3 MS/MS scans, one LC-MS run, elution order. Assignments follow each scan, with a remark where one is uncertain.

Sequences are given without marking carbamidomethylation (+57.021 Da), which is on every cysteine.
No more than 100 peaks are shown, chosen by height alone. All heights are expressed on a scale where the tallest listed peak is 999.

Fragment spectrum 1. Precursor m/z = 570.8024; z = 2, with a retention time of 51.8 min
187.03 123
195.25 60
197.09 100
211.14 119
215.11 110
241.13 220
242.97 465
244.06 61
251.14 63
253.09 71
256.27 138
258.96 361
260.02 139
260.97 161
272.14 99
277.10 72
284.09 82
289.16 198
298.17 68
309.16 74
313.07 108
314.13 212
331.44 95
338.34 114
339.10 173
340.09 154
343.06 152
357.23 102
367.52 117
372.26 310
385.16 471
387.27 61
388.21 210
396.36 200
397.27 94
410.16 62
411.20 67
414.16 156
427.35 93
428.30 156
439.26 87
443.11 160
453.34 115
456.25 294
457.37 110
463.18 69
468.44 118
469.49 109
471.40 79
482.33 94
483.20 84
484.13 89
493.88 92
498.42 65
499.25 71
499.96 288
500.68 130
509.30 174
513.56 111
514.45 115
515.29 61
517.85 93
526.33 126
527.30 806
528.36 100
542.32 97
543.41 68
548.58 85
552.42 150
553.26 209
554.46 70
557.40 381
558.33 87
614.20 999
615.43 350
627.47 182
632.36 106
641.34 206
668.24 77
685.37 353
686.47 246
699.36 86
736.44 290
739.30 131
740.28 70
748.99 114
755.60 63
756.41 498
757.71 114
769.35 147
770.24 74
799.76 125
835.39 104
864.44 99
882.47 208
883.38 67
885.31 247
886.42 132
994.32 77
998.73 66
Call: AAIEAAGGKIEE[Dehydrated] - 0.50; or AAIEAAGGKIE[Dehydrated]E - 0.35
The doubt is over which residue is modified.
Peak annotations (first sequence): y6 (614.20), b6 (527.30), y8 (756.41), b4 (385.16), y5 (557.40), y2 (258.96), y7 (685.37), y3 (372.26), b5 (456.25), y10++ (499.96), y9 (885.31), y2-H2O (241.13), b10 (882.47), b8 (641.34), b6-H2O (509.30), a5 (428.30), b9 (769.35), b3 (256.27), y9 13C (886.42), b5 13C (457.37), a4 (357.23), b6 13C (528.36), y5 13C (558.33), y7-NH3 (668.24), b9 13C (770.24), a6 (499.25), b10 13C (883.38)

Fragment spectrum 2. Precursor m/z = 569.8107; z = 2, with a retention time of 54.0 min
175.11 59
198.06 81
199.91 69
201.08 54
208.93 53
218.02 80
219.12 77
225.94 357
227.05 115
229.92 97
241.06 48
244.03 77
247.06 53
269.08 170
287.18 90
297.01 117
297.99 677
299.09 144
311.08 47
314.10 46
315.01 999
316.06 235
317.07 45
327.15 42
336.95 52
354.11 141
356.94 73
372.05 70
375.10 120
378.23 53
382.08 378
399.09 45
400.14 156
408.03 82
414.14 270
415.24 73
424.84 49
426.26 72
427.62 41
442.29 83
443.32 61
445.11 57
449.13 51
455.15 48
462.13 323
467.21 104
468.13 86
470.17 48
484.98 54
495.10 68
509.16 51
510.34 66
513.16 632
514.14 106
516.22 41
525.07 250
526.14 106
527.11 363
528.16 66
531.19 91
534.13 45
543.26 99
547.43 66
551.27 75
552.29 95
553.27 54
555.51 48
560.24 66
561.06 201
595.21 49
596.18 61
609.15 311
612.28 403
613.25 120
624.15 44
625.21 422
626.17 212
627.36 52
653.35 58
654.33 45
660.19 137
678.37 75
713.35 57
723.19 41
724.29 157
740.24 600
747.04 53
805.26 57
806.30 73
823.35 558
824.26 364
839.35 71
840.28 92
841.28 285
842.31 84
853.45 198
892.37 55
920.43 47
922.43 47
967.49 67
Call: GIKDVVTQ[Ammonia-loss]PQA - 0.65; or GIKDVVTQPQ[Ammonia-loss]A - 0.10; or other - 0.25
The doubt is over which residue is modified.
Peak annotations (first sequence): y3 (315.01), b5 (513.16), b6 (612.28), y5 (527.11), y6-NH3 (609.15), b4 (414.14), y6 (626.17), b3 (299.09), b6 13C (613.25), y3-H2O (297.01), b5 13C (514.14), y8 (840.28), y4-H2O (408.03), y2 (218.02), b4 13C (415.24), b8-H2O (806.30), b5-H2O (495.10), y5 13C (528.16), b7 (713.35), y6 13C (627.36), y5-H2O (509.16), b6-NH3 (595.21)

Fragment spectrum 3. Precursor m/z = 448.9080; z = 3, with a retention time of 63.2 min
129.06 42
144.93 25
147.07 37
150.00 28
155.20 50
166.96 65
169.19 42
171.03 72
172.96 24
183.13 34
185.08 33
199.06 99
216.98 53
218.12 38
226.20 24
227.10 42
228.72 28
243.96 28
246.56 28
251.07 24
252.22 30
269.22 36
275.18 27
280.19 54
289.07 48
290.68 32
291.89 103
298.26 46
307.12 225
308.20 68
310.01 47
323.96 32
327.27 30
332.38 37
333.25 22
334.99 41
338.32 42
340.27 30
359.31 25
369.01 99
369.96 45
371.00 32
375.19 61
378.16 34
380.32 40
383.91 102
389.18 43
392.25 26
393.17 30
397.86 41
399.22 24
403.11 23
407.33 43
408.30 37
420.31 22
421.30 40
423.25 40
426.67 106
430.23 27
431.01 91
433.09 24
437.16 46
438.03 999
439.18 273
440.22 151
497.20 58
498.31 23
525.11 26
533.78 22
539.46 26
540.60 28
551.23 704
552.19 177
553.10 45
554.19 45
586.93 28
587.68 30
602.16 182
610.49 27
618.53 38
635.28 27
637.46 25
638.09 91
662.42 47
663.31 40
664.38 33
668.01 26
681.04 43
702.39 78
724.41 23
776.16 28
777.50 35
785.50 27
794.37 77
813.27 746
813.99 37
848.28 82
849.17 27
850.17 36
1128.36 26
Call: AVTD[Dehydrated]KPSLLMCK - 0.40; or AVT[Dehydrated]DKPSLLMCK - 0.40; or AVTDKPS[Dehydrated]LLMCK - 0.10
The doubt is over which residue is modified.
Peak annotations (first sequence): y3 (438.03), y4 (551.23), y3 13C (439.18), y2 (307.12), y4 13C (552.19), b4 (369.01), y7 (848.28), b8 (794.37), b2 (171.03), b5 (497.20), y1-H2O (129.06), y1 (147.07), y7 13C (849.17), b5 13C (498.31)

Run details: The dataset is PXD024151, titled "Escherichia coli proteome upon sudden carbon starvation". The sample comes from Escherichia coli. Conditions of this sample: material: cells. The protease here was trypsin. Data were collected with CID fragmentation on LTQ Orbitrap Elite. Expect fragment mass errors of up to 0.5 m/z.